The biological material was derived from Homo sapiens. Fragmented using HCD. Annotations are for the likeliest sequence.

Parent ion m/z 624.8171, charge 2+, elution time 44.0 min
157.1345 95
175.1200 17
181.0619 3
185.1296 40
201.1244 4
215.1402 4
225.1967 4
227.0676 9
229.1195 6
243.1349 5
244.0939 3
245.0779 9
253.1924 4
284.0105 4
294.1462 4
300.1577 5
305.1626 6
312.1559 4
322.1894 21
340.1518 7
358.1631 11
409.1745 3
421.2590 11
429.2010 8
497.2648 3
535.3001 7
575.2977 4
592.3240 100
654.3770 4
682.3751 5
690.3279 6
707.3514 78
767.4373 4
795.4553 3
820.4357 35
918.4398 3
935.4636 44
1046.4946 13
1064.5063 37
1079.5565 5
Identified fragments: y1 +R (175.1200) | y2 +F (322.1894) | y3 +V (421.2590) | y4 +N (535.3001) | y5 +G (592.3240) | y6 +D (707.3514) | y7 +L (820.4357) | y8 +D (935.4636) | y9 +Q(deam) (1064.5063) | b2 +AL (185.1296) | b4 +Q(deam)D (429.2010) | y2-NH3 (305.1626) | y5-NH3 (575.2977) | y6-NH3 (690.3279) | y8-NH3 (918.4398) | y9-H2O (1046.4946) | a2 (157.1345) | int(DL-CO) (201.1244) | int(LQ(deam)-CO) (215.1402) | int(DL) (229.1195) | int(LQ(deam)) (243.1349) | int(Q(deam)D) (245.0779) | int(LQ(deam)D) (358.1631)
Rank 1: ALQ(deam)DLDGNVFR 0.99
PTMs: deamidation on Q3; Intensity explained: 88%; Backbone bonds with an ion: 9 of 10; Protein match: Leucine-rich repeat-containing protein 15 (LRRC15, Q8TF66); Position in protein: 352-362; Taxon: Homo sapiens